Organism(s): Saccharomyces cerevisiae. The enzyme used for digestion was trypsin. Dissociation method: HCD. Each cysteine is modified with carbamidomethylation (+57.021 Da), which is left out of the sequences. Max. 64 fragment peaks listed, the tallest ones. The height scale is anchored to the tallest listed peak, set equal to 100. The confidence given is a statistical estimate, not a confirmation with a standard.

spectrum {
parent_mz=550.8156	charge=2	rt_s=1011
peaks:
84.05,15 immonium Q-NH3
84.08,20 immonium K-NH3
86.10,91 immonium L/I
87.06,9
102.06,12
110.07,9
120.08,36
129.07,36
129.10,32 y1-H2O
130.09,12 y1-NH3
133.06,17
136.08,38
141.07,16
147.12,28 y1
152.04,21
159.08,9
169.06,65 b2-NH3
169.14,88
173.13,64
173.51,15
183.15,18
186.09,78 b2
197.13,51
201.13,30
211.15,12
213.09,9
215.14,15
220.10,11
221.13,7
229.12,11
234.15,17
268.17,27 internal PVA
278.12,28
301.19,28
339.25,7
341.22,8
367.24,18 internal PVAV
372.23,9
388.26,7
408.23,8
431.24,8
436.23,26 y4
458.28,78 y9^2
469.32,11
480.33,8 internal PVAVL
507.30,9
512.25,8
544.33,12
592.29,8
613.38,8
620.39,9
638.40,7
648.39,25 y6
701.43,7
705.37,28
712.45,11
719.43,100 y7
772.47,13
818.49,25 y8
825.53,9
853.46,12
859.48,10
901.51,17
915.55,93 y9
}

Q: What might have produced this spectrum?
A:
* GQPVAVLSAMK [99%]

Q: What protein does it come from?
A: Pyruvate carboxylase 1 (PYC1, P11154), residues 1125 to 1135.

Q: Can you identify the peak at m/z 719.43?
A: m/z 719.43, ion y7, the last 7 residues (AVLSAMK), charge 1+.

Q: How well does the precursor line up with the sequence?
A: We calculate m/z 550.8103, so the error is +9.7 ppm.